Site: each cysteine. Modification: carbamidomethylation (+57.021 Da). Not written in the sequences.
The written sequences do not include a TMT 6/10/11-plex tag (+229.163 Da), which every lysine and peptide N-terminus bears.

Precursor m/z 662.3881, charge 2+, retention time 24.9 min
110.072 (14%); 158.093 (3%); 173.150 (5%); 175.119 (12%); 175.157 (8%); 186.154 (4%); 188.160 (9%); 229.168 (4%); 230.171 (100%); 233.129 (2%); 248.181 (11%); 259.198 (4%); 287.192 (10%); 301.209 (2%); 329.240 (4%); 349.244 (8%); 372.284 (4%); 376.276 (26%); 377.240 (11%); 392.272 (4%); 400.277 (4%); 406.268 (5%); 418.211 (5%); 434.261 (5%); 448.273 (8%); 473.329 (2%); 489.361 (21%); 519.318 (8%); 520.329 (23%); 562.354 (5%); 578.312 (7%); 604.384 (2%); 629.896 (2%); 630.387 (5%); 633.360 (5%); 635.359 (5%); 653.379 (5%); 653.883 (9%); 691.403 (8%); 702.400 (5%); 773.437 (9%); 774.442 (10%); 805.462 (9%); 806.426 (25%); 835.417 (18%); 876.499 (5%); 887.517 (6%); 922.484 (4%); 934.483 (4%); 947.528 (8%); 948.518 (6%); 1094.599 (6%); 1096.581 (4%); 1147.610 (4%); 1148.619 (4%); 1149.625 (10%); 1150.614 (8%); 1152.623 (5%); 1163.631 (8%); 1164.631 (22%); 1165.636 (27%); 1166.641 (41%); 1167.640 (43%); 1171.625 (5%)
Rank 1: FAANSDLK (confidence 99%)
Mods: only the fixed ones
Formula: C54[13C]8H100N12[15N]2O17
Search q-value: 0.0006
Organism: Homo sapiens
Neutral mass: 1322.762 Da
Residues the ladder does not order: none
Ions assigned:
110.072 (14%) n/a; 158.093 (3%) n/a; 173.150 (5%) n/a; 175.119 (12%) n/a; 175.157 (8%) n/a; 186.154 (4%) n/a; 188.160 (9%) n/a; 229.168 (4%) n/a; 230.171 (100%) intact tag; 233.129 (2%) n/a; 248.181 (11%) n/a; 259.198 (4%) n/a; 287.192 (10%) n/a; 301.209 (2%) n/a; 329.240 (4%) n/a; 349.244 (8%) a1; 372.284 (4%) n/a; 376.276 (26%) y1; 377.240 (11%) b1; 392.272 (4%) n/a; 400.277 (4%) n/a; 406.268 (5%) n/a; 418.211 (5%) n/a; 434.261 (5%) n/a; 448.273 (8%) b2; 473.329 (2%) n/a; 489.361 (21%) y2; 519.318 (8%) b3; 520.329 (23%) n/a; 562.354 (5%) n/a; 578.312 (7%) n/a; 604.384 (2%) y3; 629.896 (2%) n/a; 630.387 (5%) n/a; 633.360 (5%) b4; 635.359 (5%) n/a; 653.379 (5%) parent-H2O++; 653.883 (9%) parent-NH3++; 691.403 (8%) n/a; 702.400 (5%) n/a; 773.437 (9%) n/a; 774.442 (10%) n/a; 805.462 (9%) y5; 806.426 (25%) n/a; 835.417 (18%) b6; 876.499 (5%) y6; 887.517 (6%) n/a; 922.484 (4%) n/a; 934.483 (4%) n/a; 947.528 (8%) y7; 948.518 (6%) b7; 1094.599 (6%) n/a; 1096.581 (4%) n/a; 1147.610 (4%) n/a; 1148.619 (4%) n/a; 1149.625 (10%) n/a; 1150.614 (8%) n/a; 1152.623 (5%) n/a; 1163.631 (8%) n/a; 1164.631 (22%) n/a; 1165.636 (27%) n/a; 1166.641 (41%) n/a; 1167.640 (43%) n/a; 1171.625 (5%) n/a

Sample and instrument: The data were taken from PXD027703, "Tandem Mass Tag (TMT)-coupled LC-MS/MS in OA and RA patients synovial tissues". Sample species: Homo sapiens. The sample: run type: fraction series; material: synovial tissue; mixed groups: rheumatoid arthritis pools and osteoarthritis pools; extract: high pH reversed-phase peptide fraction. Digested with trypsin. Instrument used: Q Exactive. Fragmentation used: HCD.